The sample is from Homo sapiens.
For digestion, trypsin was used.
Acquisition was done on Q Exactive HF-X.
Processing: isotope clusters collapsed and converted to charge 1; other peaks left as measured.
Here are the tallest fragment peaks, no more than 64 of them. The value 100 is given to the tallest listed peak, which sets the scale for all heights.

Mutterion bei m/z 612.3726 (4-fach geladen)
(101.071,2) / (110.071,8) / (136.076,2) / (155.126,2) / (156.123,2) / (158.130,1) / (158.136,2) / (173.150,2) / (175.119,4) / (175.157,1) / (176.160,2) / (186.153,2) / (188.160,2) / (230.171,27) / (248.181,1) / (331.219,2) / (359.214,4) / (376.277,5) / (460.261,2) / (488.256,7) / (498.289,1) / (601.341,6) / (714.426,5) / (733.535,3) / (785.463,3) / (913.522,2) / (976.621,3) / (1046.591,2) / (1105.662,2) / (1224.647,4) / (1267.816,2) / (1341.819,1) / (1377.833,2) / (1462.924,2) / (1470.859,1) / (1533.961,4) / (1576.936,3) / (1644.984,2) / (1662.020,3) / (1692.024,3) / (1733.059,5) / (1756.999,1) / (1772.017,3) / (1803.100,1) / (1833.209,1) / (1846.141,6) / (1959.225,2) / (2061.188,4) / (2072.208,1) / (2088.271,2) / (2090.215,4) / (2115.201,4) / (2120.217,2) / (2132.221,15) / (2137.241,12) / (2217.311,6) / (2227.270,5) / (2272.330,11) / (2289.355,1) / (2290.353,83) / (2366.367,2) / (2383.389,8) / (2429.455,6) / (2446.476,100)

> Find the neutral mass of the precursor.
2445.461 Da, i.e. (m/z − 1.00728) × 4.

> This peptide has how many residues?
Length: 13 residues.

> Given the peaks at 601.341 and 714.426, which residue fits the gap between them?
Gap 113.085: leucine or isoleucine (L/I), residue mass 113.084.

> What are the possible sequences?
[TMT6plex]-EEILAQAK[TMT6plex]ENEK[TMT6plex]K[TMT6plex] (near certain)

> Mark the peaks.
2446.476	precursor
230.171	cleaved tag
488.256	b2
601.341	b3
1846.141	y10
1733.059	y9
376.277	y1
714.426	b4
1533.961	y7
359.214	b1
785.463	b5
1662.020	y8
733.535	y2
976.621	y4
101.071	immonium Q
1462.924	y6
1959.225	y11
2088.271	y12
1105.662	y5
913.522	b6
331.219	a1
1644.984	y8-17
460.261	a2
1470.859	b9
1341.819	b8

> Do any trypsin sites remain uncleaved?
The missed-cleavage count is 2, with no cut after K8 and K12.

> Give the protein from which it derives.
Myosin-9 (MYH9, P35579), residues 1662 to 1674.

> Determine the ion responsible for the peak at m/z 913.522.
The peak at m/z 913.522 is assigned to b6, which represents the first 6 residues (EEILAQ), charge 1+.